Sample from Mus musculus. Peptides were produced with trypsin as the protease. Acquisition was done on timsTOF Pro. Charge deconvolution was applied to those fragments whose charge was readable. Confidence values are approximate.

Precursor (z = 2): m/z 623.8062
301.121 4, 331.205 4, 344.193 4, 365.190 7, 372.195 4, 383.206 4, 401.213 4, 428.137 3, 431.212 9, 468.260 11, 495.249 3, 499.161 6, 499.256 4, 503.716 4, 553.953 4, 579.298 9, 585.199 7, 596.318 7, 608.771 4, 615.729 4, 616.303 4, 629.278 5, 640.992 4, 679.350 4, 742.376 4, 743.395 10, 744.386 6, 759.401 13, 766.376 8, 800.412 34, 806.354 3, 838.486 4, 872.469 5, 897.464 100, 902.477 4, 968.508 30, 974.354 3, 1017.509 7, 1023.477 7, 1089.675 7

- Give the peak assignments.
  331.205: y3 +VGR
468.260: y4 +H
596.318: y5 +Q
743.395: y6 +F
372.195: y6^2+
800.412: y7 +G
897.464: y8 +P
968.508: y9 +A
579.298: y5-NH3
365.190: internal-QHV

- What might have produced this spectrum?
  FMAPGFQHVGR (99%)

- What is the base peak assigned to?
  The ion y8 gives the peak at m/z 897.464; it corresponds to the last 8 residues (PGFQHVGR), charge 1+.